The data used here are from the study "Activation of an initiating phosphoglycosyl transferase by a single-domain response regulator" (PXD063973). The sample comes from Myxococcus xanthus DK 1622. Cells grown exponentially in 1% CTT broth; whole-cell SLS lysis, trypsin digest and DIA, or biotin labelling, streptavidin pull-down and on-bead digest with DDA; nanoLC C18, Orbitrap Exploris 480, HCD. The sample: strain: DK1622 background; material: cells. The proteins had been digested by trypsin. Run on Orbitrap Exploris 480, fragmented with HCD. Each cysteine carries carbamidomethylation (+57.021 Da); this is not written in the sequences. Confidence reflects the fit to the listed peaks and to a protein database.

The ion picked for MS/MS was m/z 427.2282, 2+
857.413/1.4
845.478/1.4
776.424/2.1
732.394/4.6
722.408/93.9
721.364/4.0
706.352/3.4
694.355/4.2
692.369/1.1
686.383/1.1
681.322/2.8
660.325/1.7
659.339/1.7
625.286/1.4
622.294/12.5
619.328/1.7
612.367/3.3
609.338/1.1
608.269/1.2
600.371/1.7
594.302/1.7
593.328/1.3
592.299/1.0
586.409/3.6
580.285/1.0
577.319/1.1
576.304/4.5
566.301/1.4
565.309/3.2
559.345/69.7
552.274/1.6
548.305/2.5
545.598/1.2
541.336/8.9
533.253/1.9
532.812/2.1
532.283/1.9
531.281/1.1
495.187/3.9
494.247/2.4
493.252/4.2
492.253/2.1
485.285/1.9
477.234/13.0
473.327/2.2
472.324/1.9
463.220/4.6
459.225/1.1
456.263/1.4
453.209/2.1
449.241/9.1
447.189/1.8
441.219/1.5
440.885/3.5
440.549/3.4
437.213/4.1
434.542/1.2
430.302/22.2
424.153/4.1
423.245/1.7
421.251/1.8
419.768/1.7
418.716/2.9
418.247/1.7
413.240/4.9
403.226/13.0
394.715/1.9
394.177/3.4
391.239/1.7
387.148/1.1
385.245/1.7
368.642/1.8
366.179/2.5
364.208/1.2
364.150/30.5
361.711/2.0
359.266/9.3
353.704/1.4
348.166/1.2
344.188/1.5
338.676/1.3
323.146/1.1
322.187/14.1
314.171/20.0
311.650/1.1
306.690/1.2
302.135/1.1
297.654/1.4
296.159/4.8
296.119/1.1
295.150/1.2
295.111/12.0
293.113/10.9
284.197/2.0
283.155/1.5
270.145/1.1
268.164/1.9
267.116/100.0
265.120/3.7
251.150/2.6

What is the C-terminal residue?
Lysine [K].

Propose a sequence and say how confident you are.
MYEAIVK
Assignment confidence: high, 98%
Not ruled out: none close

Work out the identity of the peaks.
{"internal YE-CO": 265.12, "a2": 267.12, "internal AIV": 284.20, "internal YE": 293.11, "b2": 295.11, "internal EAI-H2O": 296.16, "internal EAI": 314.17, "y3": 359.27, "y6++": 361.71, "internal YEA": 364.15, "internal EAIV": 413.24, "precursor-NH3++": 418.72, "b3": 424.15, "y4": 430.30, "internal YEAI": 477.23, "b4": 495.19, "y5-H2O": 541.34, "y5": 559.35, "b5": 608.27, "y6": 722.41}
Apparently also in the isolation window: ASDIHVEPYEKDFR, charge 4, m/z 427.21; its peaks: y2 322.19, y3 437.21, y4 565.31, y5 694.36, y6 857.41